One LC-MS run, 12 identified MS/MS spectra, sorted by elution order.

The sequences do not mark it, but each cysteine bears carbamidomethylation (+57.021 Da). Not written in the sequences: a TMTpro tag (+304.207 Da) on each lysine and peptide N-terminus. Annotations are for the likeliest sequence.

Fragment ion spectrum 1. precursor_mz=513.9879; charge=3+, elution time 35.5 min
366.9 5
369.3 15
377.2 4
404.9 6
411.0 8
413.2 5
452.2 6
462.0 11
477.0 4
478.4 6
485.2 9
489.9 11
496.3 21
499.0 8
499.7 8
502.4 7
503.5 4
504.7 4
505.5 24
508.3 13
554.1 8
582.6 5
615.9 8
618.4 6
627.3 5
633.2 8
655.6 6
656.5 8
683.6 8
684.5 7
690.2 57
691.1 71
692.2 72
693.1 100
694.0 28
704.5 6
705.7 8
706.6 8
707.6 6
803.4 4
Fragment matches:
369.3  b1^2
377.2  y3
462.0  b3^2
505.5  y5
508.3  prec-H2O^3
554.1  b5^2
618.4  y6
683.6  b8^2
803.4  y8
Suggested sequence: KGQIAGTTR (confidence 90%)
Calculated mass: 1538.9390 Da
Share of listed intensity explained: 15%
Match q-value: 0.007

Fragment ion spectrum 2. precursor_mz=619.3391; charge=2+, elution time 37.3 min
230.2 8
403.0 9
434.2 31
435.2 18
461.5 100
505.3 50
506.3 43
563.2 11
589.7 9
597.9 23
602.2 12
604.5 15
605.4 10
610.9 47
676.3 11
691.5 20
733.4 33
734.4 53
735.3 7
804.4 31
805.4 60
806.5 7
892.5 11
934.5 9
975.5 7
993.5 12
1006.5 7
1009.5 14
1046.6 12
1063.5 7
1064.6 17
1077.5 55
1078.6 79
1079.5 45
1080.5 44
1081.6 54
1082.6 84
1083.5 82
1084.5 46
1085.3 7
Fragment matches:
403.0  y8^2
434.2  y4 or b1
505.3  y5
604.5  b3
733.4  b4
804.4  y8
975.5  b7-NH3
1063.5  b8
Suggested sequence: EGLEASTAR (confidence 90%)
Calculated mass: 1236.6635 Da
Share of listed intensity explained: 15%
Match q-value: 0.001

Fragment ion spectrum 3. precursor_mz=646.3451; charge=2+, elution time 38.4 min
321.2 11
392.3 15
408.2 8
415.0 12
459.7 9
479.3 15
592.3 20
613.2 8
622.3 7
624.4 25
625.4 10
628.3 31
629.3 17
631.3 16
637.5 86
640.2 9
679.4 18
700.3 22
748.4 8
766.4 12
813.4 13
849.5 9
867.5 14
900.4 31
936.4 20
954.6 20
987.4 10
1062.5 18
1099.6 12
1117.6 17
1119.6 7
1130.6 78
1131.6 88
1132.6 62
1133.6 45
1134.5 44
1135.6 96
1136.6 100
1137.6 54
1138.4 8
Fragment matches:
321.2  y2-NH3
392.3  b1
408.2  y3-NH3
479.3  b2
592.3  b3
613.2  y5
637.5  prec-H2O^2
679.4  b4
700.3  y6
748.4  b5-H2O
766.4  b5
813.4  y7
849.5  b6-H2O
867.5  b6
900.4  y8
936.4  b7-H2O
954.6  b7
1099.6  b8-H2O
1117.6  b8
Suggested sequence: SSISSTSYR (confidence 99%)
Calculated mass: 1290.6740 Da
Share of listed intensity explained: 32%
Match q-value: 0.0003

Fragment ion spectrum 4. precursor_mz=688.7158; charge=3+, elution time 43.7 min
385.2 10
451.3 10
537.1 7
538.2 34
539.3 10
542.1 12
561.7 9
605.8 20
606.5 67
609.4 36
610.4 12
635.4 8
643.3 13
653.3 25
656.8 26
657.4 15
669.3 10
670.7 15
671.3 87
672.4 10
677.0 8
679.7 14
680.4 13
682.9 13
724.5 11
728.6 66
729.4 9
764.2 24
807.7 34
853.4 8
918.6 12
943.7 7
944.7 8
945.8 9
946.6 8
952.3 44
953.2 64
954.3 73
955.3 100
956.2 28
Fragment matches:
451.3  y1
538.2  y2
539.3  y2 isotope
542.1  b4^2
606.5  b5^2
609.4  y3
610.4  y3 isotope
671.3  b6^2
682.9  prec-H2O^3
724.5  y4
728.6  b7^2
764.2  b8^2
807.7  b9^2
853.4  y5
Suggested sequence: KSEEEEDASK (confidence 99%)
Calculated mass: 2063.1204 Da
Share of listed intensity explained: 43%
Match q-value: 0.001

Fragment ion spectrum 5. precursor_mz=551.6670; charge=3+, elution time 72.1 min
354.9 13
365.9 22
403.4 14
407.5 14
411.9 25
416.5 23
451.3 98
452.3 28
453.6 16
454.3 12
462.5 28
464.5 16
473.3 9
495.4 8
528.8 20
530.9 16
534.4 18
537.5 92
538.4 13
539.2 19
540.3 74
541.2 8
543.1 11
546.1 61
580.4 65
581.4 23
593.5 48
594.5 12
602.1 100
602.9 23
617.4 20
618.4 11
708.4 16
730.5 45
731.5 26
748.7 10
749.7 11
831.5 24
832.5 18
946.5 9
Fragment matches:
354.9  y3^2
365.9  b4^2
407.5  b5-H2O^2
411.9  y4^2
416.5  b5^2
451.3  y1
452.3  y1 isotope
462.5  y5^2
464.5  b6-H2O^2
473.3  b6^2
537.5  b7^2
580.4  y2
581.4  y2 isotope
602.1  b8^2
617.4  b3
618.4  b3 isotope
708.4  y3
730.5  b4
731.5  b4 isotope
831.5  b5
Suggested sequence: AQLLTNQEK (confidence 99%)
Calculated mass: 1651.9754 Da
Share of listed intensity explained: 62%
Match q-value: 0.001

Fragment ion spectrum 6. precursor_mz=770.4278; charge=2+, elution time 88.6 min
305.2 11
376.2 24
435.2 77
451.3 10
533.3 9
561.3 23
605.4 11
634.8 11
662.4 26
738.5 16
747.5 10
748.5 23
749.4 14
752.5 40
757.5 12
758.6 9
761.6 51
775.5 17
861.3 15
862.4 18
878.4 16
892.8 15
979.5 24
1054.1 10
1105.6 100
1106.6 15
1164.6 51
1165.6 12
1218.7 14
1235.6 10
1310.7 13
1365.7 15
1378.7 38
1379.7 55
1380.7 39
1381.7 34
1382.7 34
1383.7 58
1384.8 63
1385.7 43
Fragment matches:
305.2  y2-NH3
376.2  b1
435.2  y3
533.3  a3 or y4-NH3
561.3  b3
662.4  b4
757.5  b5-H2O
761.6  prec-H2O^2
775.5  b5
862.4  b6
878.4  y7
979.5  y8
1105.6  b8
1106.6  b8 isotope
1164.6  y10
1165.6  y10 isotope
1218.7  b9
1365.7  b10
Suggested sequence: AGQTLSQDLFR (confidence 99%)
Calculated mass: 1538.8377 Da
Share of listed intensity explained: 47%
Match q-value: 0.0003

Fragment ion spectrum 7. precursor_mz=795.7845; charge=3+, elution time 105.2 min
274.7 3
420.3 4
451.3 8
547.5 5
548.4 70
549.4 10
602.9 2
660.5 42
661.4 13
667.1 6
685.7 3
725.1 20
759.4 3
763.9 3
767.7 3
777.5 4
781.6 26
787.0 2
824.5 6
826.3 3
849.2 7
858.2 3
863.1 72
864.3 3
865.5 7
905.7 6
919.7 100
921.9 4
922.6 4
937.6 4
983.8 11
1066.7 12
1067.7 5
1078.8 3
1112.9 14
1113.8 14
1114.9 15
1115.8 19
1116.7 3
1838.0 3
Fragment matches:
274.7  y2^2
420.3  b1
451.3  y1
548.4  y2
549.4  y2 isotope
602.9  b8^2
660.5  b9^2
661.4  y3
725.1  b10^2
759.4  b4-NH3
781.6  b11^2
824.5  y4
863.1  b12^2
919.7  b13^2
937.6  y5
983.8  y14^2
1066.7  y6
1067.7  y6 isotope
1838.0  b13
Suggested sequence: DSLRPSMIDELYLPK (confidence 99%)
Calculated mass: 2384.3271 Da
Share of listed intensity explained: 76%
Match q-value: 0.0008

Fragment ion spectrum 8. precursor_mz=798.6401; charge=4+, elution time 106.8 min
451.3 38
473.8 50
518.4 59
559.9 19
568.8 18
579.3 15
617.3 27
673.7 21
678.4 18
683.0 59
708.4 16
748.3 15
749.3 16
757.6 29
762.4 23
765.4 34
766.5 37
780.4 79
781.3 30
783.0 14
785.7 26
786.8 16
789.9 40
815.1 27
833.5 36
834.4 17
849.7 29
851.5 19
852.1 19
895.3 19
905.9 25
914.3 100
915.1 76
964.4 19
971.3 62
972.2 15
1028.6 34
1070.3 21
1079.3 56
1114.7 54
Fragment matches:
749.3  y6
833.5  b6-H2O
834.4  b6-H2O isotope
851.5  b6
914.3  y13^2
964.4  b7
971.3  y14^2
1028.6  y15^2
1079.3  y16^2
1114.7  y17^2
Suggested sequence: SLGDSSLATDLPSAKEDFEEDNNE (confidence 90%)
Calculated mass: 3190.5287 Da
Share of listed intensity explained: 31%
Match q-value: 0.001

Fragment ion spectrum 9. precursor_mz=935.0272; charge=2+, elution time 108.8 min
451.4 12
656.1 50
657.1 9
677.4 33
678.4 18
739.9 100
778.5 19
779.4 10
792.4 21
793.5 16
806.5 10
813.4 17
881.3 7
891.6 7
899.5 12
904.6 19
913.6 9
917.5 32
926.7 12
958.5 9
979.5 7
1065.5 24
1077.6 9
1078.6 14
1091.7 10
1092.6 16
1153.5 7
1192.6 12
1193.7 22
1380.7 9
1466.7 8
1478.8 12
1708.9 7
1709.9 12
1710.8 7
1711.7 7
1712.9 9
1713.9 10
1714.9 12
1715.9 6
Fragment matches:
451.4  y1
677.4  y3 or b3
778.5  y4
779.4  y4 isotope
792.4  b4
891.6  y5
1077.6  y6
1091.7  b6
1192.6  y7 or b7
Suggested sequence: MLQDWITPEK (confidence 99%)
Calculated mass: 1868.0363 Da
Share of listed intensity explained: 21%
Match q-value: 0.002

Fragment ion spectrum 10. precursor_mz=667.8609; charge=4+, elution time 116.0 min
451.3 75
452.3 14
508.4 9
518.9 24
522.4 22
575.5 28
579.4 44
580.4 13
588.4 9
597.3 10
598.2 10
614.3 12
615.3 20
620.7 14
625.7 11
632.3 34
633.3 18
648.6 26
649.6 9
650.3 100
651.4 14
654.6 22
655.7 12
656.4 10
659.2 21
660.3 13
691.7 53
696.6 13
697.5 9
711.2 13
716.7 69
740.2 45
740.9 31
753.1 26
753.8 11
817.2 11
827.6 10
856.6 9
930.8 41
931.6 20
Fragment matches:
451.3  y1
452.3  y1 isotope
518.9  y7^2 or b7^2
522.4  y2
579.4  y3
580.4  y3 isotope
696.6  y10^2 or b10^2
753.1  b11^2
817.2  y12^2 or b12^2
930.8  b14^2
Suggested sequence: SAQGCDLLQNLQNITEGAK (confidence 90%)
Calculated mass: 2667.4147 Da
Share of listed intensity explained: 30%
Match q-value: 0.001

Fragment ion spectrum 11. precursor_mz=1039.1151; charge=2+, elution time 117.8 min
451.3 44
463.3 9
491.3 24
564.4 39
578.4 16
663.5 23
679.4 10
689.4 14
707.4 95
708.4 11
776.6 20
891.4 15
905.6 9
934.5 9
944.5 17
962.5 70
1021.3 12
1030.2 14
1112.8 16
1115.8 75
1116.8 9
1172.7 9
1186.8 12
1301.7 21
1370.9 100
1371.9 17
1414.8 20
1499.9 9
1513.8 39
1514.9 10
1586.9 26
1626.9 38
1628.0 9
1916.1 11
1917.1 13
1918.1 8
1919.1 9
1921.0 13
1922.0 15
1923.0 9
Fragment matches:
451.3  y1
463.3  a1
491.3  b1
564.4  y2
578.4  b2
663.5  y3
679.4  a3
689.4  b3-H2O
707.4  b3
708.4  b3 isotope
776.6  y4
891.4  b5
905.6  y5
934.5  a6
944.5  b6-H2O
962.5  b6
1030.2  prec-H2O^2
1115.8  y7
1116.8  y7 isotope
1172.7  b8
1186.8  y8
1301.7  b9
1370.9  y10
1371.9  y10 isotope
1414.8  b10
1499.9  y11
1513.8  b11
1514.9  b11 isotope
1586.9  y12
1626.9  b12
1628.0  b12 isotope
Suggested sequence: WSEPSAPLELVIK (confidence 99%)
Calculated mass: 2076.2116 Da
Share of listed intensity explained: 89%
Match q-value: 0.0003

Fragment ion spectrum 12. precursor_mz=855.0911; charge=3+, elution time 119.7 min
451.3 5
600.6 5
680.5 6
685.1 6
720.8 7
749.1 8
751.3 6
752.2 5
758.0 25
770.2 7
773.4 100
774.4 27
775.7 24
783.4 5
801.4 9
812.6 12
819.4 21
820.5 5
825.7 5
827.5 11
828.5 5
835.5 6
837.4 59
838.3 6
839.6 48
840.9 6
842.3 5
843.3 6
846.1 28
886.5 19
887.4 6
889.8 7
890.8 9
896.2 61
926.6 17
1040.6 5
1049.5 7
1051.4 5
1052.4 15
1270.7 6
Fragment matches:
680.5  b3
749.1  b10-H2O^2
758.0  b10^2
773.4  y7
774.4  y7 isotope
819.4  y14^2
827.5  b4
828.5  b4 isotope
839.6  b11^2
886.5  y8
887.4  y8 isotope
896.2  b12^2
926.6  b5
1040.6  b6
1049.5  y9
1270.7  b8
Suggested sequence: DFLFVNTEDEYIPDAESVR (confidence 90%)
Calculated mass: 2562.2451 Da
Share of listed intensity explained: 60%
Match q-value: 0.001

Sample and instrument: Species: Rattus norvegicus. Tissue lysed, trypsin digested, TMTpro 16-plex labelled and pooled; high pH reversed-phase fractionation (20 fractions) or TiO2/FeNTA phosphopeptide enrichment; nano-LC Orbitrap Fusion Lumos, SPS-MS3. Sample details: strain: Sprague Dawley; material: supraoptic nucleus (neuronal cell bodies); group: treatments mixed within TMT plex: control and 48 h water deprivation; fraction: 13. Proteolysis: trypsin. Note that the data were acquired on Orbitrap Fusion Lumos with CID fragmentation. Fragment masses are of low resolution, good to about 0.5 m/z.